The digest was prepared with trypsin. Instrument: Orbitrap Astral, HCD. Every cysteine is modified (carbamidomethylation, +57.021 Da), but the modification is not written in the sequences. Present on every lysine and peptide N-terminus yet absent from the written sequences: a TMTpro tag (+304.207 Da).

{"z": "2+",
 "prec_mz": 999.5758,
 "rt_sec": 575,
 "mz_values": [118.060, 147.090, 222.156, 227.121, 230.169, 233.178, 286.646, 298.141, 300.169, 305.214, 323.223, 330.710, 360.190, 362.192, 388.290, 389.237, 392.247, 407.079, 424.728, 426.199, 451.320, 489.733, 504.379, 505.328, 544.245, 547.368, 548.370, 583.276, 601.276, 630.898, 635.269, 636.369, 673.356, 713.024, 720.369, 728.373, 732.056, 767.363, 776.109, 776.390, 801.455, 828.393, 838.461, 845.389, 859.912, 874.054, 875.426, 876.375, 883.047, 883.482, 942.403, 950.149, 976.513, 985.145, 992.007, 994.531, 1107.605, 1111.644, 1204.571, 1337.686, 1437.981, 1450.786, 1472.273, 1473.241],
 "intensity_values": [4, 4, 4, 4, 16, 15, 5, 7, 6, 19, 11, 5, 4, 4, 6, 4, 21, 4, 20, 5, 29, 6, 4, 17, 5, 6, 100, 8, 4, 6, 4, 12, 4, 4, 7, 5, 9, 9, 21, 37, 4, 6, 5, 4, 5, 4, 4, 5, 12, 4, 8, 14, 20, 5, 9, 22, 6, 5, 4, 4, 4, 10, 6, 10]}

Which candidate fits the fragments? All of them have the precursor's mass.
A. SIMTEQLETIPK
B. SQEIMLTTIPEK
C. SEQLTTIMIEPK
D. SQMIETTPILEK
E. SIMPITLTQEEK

(A)
Matching the b and y ions to the spectrum gives 9 for A, 3 for B, 4 for C, 3 for D and 4 for E.

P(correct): 99%
Matched peaks:
intact tag: 305.214
b1+: 392.247
y1+: 451.320
b2+: 505.328
y2+: 548.370
b3+: 636.369
b6-H2O+: 976.513
b6+: 994.531
b7+: 1107.605
b9+: 1337.686
b10+: 1450.786